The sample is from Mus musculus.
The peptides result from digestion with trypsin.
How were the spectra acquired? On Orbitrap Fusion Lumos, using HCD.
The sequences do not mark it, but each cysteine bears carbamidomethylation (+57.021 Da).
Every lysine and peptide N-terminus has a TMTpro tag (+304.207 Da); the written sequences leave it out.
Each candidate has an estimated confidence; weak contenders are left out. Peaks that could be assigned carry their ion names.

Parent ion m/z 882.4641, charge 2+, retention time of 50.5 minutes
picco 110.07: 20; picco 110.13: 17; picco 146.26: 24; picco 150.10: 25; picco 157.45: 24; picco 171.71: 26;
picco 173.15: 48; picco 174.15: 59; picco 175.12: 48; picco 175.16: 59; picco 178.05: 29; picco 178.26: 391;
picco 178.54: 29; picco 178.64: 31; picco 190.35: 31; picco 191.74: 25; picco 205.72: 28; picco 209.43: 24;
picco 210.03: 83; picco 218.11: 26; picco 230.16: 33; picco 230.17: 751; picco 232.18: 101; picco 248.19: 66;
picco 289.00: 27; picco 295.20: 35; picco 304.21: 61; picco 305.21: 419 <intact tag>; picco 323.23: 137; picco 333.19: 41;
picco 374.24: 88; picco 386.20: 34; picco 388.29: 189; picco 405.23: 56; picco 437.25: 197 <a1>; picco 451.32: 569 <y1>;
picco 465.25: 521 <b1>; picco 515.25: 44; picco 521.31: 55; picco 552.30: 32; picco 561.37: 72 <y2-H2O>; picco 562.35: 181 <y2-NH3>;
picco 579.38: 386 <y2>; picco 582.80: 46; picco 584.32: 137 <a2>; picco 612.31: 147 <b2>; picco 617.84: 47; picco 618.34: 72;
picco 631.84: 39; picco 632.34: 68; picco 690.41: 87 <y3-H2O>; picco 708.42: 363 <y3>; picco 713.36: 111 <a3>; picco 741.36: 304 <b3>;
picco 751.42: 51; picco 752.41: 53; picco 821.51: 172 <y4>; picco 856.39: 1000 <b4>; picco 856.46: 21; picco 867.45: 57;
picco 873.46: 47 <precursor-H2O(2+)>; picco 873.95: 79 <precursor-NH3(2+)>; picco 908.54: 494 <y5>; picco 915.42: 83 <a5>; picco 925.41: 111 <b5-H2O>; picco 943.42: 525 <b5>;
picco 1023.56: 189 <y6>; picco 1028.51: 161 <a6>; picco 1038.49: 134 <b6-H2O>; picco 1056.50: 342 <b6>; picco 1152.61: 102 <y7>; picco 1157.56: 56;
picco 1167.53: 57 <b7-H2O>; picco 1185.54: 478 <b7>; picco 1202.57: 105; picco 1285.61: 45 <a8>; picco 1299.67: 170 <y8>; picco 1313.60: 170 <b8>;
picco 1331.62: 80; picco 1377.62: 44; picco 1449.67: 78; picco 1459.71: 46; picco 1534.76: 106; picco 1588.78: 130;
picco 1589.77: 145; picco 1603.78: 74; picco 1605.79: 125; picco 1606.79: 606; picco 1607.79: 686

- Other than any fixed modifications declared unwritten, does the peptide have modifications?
  No.

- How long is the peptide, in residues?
  9 residues in total.

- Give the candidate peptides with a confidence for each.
  CFEDSLEQK
Est. probability: 99%

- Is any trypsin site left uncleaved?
  Zero.

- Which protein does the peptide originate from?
  Reticulon-4 (Rtn4, Q99P72), residues 404 to 412.